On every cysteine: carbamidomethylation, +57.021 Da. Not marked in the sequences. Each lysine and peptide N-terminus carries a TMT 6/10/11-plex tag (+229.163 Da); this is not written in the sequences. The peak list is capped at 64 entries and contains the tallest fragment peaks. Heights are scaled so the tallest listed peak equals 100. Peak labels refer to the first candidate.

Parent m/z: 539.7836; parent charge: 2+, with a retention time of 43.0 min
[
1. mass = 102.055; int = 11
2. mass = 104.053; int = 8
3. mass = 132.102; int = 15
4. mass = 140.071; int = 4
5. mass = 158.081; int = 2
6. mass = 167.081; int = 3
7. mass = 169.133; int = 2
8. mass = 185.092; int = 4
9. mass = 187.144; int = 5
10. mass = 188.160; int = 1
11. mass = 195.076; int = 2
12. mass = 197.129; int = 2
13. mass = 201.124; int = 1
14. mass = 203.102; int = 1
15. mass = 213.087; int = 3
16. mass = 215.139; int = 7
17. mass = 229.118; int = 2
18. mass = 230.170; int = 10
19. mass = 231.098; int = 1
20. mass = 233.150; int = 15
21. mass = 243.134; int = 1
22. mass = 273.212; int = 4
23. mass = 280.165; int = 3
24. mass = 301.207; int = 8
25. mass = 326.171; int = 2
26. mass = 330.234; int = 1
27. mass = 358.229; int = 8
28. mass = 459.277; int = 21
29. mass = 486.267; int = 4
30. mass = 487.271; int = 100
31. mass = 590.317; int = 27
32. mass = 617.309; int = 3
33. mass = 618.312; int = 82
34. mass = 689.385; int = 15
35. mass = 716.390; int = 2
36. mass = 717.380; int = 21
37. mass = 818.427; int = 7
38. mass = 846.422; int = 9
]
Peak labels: y1 +L (132.102); y2 +T (233.150); b1 +A (301.207); b2 +G (358.229); b3 +E (487.271); b4 +M (618.312); b5 +V (717.380); b6 +E (846.422); y2-H2O (215.139); a1 (273.212); a2 (330.234); a3 (459.277); a4 (590.317); a5 (689.385); a6 (818.427); VE-CO internal (201.124); ET-CO internal (203.102); ET-H2O internal (213.087); VE internal (229.118); ET internal (231.098); E immonium (102.055); M immonium (104.053); tag ion (230.170)
Peptide: AGEMVETL (prob. 99%)
Modified residues: only the fixed ones; Formula: C43[13C]4H80N9[15N]O16S; Monoisotopic mass: 1077.5579 Da; Precursor mass error: -4.9 ppm; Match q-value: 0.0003; Taxon: Danio rerio; Neutral mass: 1077.553 Da; Peptide ends: one end was not made by the enzyme

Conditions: Organism of origin: Danio rerio. Sample conditions: material: liver; time: 21 days exposure. For digestion, trypsin was used. Source instrument: Q Exactive.